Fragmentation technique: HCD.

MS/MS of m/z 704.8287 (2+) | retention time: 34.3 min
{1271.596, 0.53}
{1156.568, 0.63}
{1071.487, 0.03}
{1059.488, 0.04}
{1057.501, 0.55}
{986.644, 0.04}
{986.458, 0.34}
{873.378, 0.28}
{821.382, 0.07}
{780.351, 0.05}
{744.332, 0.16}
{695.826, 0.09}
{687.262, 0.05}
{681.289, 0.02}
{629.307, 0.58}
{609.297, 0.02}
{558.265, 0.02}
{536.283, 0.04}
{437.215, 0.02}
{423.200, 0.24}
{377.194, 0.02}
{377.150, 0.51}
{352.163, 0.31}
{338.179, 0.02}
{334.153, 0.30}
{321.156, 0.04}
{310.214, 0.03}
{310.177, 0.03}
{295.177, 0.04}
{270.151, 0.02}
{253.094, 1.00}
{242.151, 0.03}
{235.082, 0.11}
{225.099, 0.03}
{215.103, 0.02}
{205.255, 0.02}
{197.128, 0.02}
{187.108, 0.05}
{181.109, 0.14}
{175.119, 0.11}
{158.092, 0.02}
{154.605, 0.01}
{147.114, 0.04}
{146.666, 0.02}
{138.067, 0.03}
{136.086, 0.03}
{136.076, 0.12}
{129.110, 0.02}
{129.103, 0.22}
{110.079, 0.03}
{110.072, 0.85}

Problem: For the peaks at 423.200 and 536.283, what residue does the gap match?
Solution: The peaks are 113.083 apart, matching leucine or isoleucine (L/I) with residue mass 113.084.

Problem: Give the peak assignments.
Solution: y1 +R 175.119, y2 +Y 338.179, y4 +GY 558.265, y5 +A 629.307, y6 +D 744.332, y7 +E 873.378, y8 +L 986.458, y9 +A 1057.501, y10 +V 1156.568, y11 +D 1271.596, b2 +HD 253.094, b3 +V 352.163, b4 +A 423.200, b5 +L 536.283, b7 +ED 780.351, b10 +AGY 1071.487, y1-NH3 158.092, y2-NH3 321.156, b2-H2O 235.082, b3-H2O 334.153, a2 225.099, p-H2O++ 695.826, internal DV-CO 187.108, internal DV 215.103, imm H 110.072, imm Y 136.076

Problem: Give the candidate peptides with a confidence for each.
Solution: HDVALEDAGYYR, 99%

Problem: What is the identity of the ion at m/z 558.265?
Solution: What appears at m/z 558.265 is y4, namely the last 4 residues (GYYR), charge 1+.

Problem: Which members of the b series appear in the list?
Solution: b2, b3, b4, b5, b7 and b10.

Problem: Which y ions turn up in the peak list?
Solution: y1, y2, y4, y5, y6, y7, y8, y9, y10 and y11.

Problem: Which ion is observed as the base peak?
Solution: Peak at m/z 253.094, assigned b2: the first 2 residues (HD), charge 1+.